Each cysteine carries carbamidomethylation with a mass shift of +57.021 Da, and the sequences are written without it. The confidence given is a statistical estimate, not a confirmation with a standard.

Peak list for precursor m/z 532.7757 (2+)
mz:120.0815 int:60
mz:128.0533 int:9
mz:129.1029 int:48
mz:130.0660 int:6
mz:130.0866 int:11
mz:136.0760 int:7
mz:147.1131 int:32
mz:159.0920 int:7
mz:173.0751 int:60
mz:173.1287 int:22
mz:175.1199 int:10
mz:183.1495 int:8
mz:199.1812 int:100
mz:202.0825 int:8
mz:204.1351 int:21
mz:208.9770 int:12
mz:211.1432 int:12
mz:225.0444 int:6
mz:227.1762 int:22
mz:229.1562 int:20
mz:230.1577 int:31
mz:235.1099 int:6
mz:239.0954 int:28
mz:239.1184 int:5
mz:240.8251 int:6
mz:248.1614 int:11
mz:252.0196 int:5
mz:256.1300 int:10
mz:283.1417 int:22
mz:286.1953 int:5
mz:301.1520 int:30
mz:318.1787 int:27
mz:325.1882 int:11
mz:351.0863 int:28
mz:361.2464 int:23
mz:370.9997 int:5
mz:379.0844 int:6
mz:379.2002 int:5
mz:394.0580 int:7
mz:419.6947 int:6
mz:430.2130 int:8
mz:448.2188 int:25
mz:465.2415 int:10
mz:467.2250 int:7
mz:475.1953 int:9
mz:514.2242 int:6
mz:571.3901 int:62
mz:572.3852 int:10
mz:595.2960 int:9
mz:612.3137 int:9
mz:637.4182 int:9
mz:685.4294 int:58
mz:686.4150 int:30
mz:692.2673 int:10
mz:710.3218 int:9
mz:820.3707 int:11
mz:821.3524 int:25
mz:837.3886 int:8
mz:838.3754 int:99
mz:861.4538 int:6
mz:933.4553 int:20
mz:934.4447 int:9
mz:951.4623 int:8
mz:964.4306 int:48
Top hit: (+42.01)-ALPEFFNGK
Chance of being right: 0.99
Other possibilities: none
Chemical formula: C51H73N11O14; Calculated mass: 1063.5338 Da; Precursor error: +2.8 ppm; Explained intensity: 22%; Neutral mass: 1063.537 Da; Order not fixed by the main ion series: A1-E4
Fragment assignments:
mz:120.0815 int:60 <imm F>
mz:128.0533 int:9 <none>
mz:129.1029 int:48 <y1-H2O>
mz:130.0660 int:6 <none>
mz:130.0866 int:11 <y1-NH3>
mz:136.0760 int:7 <none>
mz:147.1131 int:32 <y1>
mz:159.0920 int:7 <none>
mz:173.0751 int:60 <none>
mz:173.1287 int:22 <none>
mz:175.1199 int:10 <none>
mz:183.1495 int:8 <none>
mz:199.1812 int:100 <none>
mz:202.0825 int:8 <none>
mz:204.1351 int:21 <y2>
mz:208.9770 int:12 <none>
mz:211.1432 int:12 <none>
mz:225.0444 int:6 <none>
mz:227.1762 int:22 <none>
mz:229.1562 int:20 <none>
mz:230.1577 int:31 <none>
mz:235.1099 int:6 <none>
mz:239.0954 int:28 <none>
mz:239.1184 int:5 <none>
mz:240.8251 int:6 <none>
mz:248.1614 int:11 <none>
mz:252.0196 int:5 <none>
mz:256.1300 int:10 <none>
mz:283.1417 int:22 <none>
mz:286.1953 int:5 <none>
mz:301.1520 int:30 <y3-NH3>
mz:318.1787 int:27 <y3>
mz:325.1882 int:11 <none>
mz:351.0863 int:28 <none>
mz:361.2464 int:23 <none>
mz:370.9997 int:5 <none>
mz:379.0844 int:6 <none>
mz:379.2002 int:5 <none>
mz:394.0580 int:7 <none>
mz:419.6947 int:6 <none>
mz:430.2130 int:8 <none>
mz:448.2188 int:25 <y4-NH3>
mz:465.2415 int:10 <y4>
mz:467.2250 int:7 <none>
mz:475.1953 int:9 <none>
mz:514.2242 int:6 <none>
mz:571.3901 int:62 <none>
mz:572.3852 int:10 <none>
mz:595.2960 int:9 <y5-NH3>
mz:612.3137 int:9 <y5>
mz:637.4182 int:9 <none>
mz:685.4294 int:58 <none>
mz:686.4150 int:30 <none>
mz:692.2673 int:10 <none>
mz:710.3218 int:9 <none>
mz:820.3707 int:11 <none>
mz:821.3524 int:25 <none>
mz:837.3886 int:8 <none>
mz:838.3754 int:99 <none>
mz:861.4538 int:6 <none>
mz:933.4553 int:20 <none>
mz:934.4447 int:9 <none>
mz:951.4623 int:8 <none>
mz:964.4306 int:48 <none>

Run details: The biological material was derived from Homo sapiens. enzyme=trypsin. These are HCD spectra.